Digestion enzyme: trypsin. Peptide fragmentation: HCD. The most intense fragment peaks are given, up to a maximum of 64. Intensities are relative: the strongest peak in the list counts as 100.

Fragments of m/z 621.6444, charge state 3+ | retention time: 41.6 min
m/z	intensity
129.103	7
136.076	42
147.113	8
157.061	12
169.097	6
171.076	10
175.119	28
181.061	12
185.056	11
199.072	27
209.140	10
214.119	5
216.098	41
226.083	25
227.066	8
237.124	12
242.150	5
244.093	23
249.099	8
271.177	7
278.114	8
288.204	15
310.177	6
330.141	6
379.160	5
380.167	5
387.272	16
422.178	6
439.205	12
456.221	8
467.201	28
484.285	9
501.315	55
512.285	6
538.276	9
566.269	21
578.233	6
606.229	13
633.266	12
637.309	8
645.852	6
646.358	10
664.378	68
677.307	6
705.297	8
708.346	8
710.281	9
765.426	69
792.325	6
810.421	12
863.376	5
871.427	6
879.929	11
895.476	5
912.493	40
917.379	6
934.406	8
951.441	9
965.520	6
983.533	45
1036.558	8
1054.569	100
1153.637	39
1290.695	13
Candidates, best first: {"NESNQHVAAFTYNVLR": "very strong"}
Cleavages seen: 12 of 15
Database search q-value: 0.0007
Measured neutral mass: 1861.911 Da
Peak assignments:
129.103	7	?
136.076	42	imm Y
147.113	8	?
157.061	12	?
169.097	6	?
171.076	10	?
175.119	28	y_1
181.061	12	?
185.056	11	?
199.072	27	?
209.140	10	?
214.119	5	int(NV)
216.098	41	a_2
226.083	25	b_2-H2O
227.066	8	b_2-NH3
237.124	12	?
242.150	5	int(VAA)
244.093	23	b_2
249.099	8	?
271.177	7	y_2-NH3
278.114	8	int(YN)
288.204	15	y_2
310.177	6	?
330.141	6	int(SNQ)
379.160	5	int(TYN)
380.167	5	int(NQH)
387.272	16	y_3
422.178	6	?
439.205	12	?
456.221	8	?
467.201	28	int(SNQH)
484.285	9	y_4-NH3
501.315	55	y_4
512.285	6	?
538.276	9	?
566.269	21	?
578.233	6	?
606.229	13	?
633.266	12	?
637.309	8	?
645.852	6	y_11^2+
646.358	10	?
664.378	68	y_5
677.307	6	?
705.297	8	?
708.346	8	?
710.281	9	b_6
765.426	69	y_6
792.325	6	b_7-NH3
810.421	12	y_14^2+
863.376	5	?
871.427	6	?
879.929	11	?
895.476	5	y_7-NH3
912.493	40	y_7
917.379	6	?
934.406	8	b_9-NH3
951.441	9	?
965.520	6	y_8-H2O
983.533	45	y_8
1036.558	8	y_9-H2O
1054.569	100	y_9
1153.637	39	y_10
1290.695	13	y_11